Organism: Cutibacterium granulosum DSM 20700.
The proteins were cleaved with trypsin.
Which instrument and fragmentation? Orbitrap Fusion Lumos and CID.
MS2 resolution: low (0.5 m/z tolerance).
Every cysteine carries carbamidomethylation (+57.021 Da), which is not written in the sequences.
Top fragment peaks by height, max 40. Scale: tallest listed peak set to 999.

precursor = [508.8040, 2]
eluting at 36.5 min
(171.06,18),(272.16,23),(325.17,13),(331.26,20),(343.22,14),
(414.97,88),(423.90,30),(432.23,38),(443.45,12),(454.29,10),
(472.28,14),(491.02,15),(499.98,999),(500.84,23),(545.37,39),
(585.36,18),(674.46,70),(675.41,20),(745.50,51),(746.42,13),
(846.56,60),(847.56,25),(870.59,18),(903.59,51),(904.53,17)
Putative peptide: IGTAEITALK, probability 99%
Modified residues: none
Calculated mass: 1015.5914 Da
Mass error: +2.1 ppm
Bonds covered: 7 of 9
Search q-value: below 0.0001
Order not fixed by the main ion series: A8-K10
Annotation: 331.26 is y3, 432.23 is y4, 545.37 is y5, 674.46 is y6, 745.50 is y7, 846.56 is y8, 423.90 is y8²⁺, 903.59 is y9, 272.16 is b3, 343.22 is b4, 472.28 is b5, 585.36 is b6, 414.97 is y8-H2O²⁺, 454.29 is b5-H2O, 499.98 is parent-H2O²⁺, 675.41 is y6 iso1, 746.42 is y7 iso1, 847.56 is y8 iso1, 904.53 is y9 iso1